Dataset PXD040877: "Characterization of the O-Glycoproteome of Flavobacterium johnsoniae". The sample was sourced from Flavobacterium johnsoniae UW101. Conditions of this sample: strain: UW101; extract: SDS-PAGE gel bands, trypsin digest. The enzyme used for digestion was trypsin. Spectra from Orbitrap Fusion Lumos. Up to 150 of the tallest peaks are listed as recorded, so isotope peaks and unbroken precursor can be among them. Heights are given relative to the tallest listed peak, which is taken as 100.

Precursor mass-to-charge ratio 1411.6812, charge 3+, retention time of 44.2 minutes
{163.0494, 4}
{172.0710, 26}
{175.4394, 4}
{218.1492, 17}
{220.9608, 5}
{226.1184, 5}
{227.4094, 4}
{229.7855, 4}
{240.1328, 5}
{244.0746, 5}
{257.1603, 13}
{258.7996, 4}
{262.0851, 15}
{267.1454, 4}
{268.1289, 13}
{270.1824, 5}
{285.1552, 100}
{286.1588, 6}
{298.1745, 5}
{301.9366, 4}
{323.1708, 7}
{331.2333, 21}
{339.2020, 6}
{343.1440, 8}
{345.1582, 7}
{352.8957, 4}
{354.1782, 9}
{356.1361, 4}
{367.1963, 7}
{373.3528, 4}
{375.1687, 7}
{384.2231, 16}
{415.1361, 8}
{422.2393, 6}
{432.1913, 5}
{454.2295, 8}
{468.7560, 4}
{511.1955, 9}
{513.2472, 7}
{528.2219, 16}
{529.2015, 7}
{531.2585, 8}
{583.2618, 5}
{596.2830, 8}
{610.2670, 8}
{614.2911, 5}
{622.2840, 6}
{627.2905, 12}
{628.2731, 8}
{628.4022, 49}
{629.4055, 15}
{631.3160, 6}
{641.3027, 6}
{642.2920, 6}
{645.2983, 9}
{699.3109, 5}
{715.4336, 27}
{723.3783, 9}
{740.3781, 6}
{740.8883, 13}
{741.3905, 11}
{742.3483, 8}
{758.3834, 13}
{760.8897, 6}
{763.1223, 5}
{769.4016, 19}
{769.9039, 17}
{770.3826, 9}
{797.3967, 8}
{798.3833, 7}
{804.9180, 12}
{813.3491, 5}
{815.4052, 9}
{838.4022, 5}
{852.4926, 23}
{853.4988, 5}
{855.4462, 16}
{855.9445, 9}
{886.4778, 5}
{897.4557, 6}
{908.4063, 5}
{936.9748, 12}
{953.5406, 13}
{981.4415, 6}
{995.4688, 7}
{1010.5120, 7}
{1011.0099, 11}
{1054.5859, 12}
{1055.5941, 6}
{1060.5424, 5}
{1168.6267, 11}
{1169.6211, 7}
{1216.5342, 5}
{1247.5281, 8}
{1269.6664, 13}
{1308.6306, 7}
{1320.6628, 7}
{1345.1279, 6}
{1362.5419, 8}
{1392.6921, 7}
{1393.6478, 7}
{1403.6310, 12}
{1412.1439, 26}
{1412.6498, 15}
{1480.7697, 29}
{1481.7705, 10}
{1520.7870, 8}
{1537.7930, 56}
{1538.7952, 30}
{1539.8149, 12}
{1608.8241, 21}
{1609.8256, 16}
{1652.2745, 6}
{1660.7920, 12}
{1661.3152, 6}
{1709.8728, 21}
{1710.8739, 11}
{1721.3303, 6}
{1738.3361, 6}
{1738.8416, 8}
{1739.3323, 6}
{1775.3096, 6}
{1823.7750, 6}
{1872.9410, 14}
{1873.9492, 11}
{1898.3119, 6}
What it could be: unknown
Measured neutral mass: 4232.022 Da